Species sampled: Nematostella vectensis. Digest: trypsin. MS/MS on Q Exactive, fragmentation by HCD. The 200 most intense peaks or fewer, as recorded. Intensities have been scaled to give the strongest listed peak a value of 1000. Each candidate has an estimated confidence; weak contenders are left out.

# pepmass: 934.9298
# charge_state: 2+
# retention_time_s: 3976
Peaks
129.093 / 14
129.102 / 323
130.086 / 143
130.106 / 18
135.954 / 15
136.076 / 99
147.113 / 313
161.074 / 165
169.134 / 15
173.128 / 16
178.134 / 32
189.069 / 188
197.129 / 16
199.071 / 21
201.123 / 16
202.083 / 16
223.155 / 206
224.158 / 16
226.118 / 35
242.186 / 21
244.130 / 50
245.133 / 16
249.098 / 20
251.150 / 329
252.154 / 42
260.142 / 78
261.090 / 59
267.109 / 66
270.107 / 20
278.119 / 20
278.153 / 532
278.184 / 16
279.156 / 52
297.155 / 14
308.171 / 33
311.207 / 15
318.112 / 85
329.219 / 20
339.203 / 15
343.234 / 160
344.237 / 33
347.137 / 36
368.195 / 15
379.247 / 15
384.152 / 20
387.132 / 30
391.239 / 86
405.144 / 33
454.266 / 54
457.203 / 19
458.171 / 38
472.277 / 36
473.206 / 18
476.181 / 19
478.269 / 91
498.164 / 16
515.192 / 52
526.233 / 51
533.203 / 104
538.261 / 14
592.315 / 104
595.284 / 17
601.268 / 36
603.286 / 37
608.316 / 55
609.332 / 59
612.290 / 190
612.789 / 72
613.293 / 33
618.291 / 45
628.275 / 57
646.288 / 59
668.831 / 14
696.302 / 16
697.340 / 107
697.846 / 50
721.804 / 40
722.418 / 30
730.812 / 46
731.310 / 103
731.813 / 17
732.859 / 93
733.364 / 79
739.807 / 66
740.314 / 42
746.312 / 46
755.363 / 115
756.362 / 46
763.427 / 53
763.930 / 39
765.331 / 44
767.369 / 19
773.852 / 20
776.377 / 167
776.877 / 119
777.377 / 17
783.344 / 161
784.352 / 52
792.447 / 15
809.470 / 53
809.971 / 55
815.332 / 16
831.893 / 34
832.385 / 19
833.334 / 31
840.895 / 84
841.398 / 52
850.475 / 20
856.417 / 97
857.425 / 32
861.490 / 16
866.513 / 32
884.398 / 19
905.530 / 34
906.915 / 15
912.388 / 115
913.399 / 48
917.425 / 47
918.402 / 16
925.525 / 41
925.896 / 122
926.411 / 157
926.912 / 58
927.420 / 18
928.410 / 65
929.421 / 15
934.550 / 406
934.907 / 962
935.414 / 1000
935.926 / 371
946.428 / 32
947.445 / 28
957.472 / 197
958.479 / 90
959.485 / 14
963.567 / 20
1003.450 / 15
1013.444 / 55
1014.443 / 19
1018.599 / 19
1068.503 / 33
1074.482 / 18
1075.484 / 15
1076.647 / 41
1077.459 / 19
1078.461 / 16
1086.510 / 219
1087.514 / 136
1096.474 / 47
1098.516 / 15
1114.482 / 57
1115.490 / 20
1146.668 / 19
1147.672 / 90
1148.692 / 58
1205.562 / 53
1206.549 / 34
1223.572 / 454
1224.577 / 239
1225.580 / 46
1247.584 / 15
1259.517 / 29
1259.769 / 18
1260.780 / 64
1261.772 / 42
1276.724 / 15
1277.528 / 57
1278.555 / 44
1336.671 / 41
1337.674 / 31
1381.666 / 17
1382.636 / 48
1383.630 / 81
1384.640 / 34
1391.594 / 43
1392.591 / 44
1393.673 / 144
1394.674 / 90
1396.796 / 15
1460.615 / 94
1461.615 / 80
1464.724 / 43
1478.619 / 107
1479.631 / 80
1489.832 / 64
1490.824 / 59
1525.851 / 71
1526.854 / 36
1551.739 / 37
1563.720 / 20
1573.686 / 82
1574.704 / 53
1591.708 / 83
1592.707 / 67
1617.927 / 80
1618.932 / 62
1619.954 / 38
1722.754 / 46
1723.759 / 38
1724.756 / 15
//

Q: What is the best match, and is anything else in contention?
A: GMESAGIHETTYNSIMK - 0.99

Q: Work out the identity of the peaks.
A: y(2) = 278.153, y(10) = 1223.572, IH internal = 251.150, y(1)-H2O = 129.102, y(1) = 147.113, y(10) 13C = 1224.577, y(9) = 1086.510, IH-CO internal = 223.155, y(8) = 957.472, y(10)^2+ = 612.290, b(2) = 189.069, y(14)^2+ = 776.377, a(2) = 161.074, b(8) = 783.344, prec-NH3^2+ = 926.411, y(12) = 1393.673, y(1)-NH3 = 130.086, y(9) 13C = 1087.514, y(14)^2+ 13C = 776.877, y(6) = 755.363, b(9) = 912.388, b(14) = 1478.619, y(12)^2+ = 697.340, b(6) = 533.203, y(5) = 592.315, b(14)-NH3^2+ = 731.310, immonium Y = 136.076, y(7) = 856.417, b(14)-H2O = 1460.615, y(13)^2+ = 732.859, y(4) = 478.269, y(12) 13C = 1394.674, y(8) 13C = 958.479, y(3) = 391.239, b(3) = 318.112, y(15)^2+ = 840.895, b(15) = 1591.708, b(15)-H2O = 1573.686, b(14) 13C = 1479.631, b(14)-H2O 13C = 1461.615, y(13)^2+ 13C = 733.364, y(2)-H2O = 260.142, y(10)^2+ 13C = 612.789, b(15) 13C = 1592.707, b(14)^2+ = 739.807, HE internal = 267.109, b(7) = 646.288, ME internal = 261.090, prec-NH3^2+ 13C = 926.912, b(7)-H2O = 628.275, b(12) = 1277.528, b(11) = 1114.482, b(10) = 1013.444, y(10)-H2O = 1205.562, y(15)^2+ 13C = 841.398, y(2) 13C = 279.156, b(8) 13C = 784.352, b(6)-H2O = 515.192, y(12)^2+ 13C = 697.846, b(9) 13C = 913.399, b(11)-H2O = 1096.474, b(16) = 1722.754, b(14)-H2O^2+ = 730.812, y(10) 13C2 = 1225.580, y(6) 13C = 756.362, a(7) = 618.291, b(8)-H2O = 765.331, b(13) 13C = 1392.591, b(13) = 1391.594, y(13) = 1464.724, IH internal 13C = 252.154, b(14)^2+ 13C = 740.314, y(11) = 1336.671, b(5)-H2O = 458.171, b(16) 13C = 1723.759, y(10)-H2O^2+ = 603.286, y(14) = 1551.739, y(10)-NH3 = 1206.549, y(15)-H2O^2+ = 831.893, GIH internal = 308.171, y(10)^2+ 13C2 = 613.293, b(4) = 405.144, y(9)-H2O = 1068.503, y(7) 13C = 857.425, y(11) 13C = 1337.674, b(4)-H2O = 387.132, b(12)-H2O = 1259.517, HE-H2O internal = 249.098, b(11) 13C = 1115.490, a(15) = 1563.720, a(9) = 884.398, b(10) 13C = 1014.443, y(15)-NH3^2+ = 832.385, y(14)-H2O^2+ = 767.369, b(5) = 476.181, y(1)-H2O 13C = 130.106, prec-NH3^2+ 13C2 = 927.420, y(14)^2+ 13C2 = 777.377, b(14)-NH3^2+ 13C = 731.813, IM internal = 245.133, NS internal = 202.083, SI internal = 201.123, SI-CO internal = 173.128, b(13)^2+ = 696.302, IH-CO internal 13C = 224.158, b(16) 13C2 = 1724.756, y(8) 13C2 = 959.485, y(11)^2+ = 668.831

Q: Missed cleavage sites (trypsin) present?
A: None present.

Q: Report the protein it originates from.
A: Uncharacterized protein (NEMVEDRAFT_v1g188243, A7SCN8), residues 269 to 285 (shared; other genes: 4).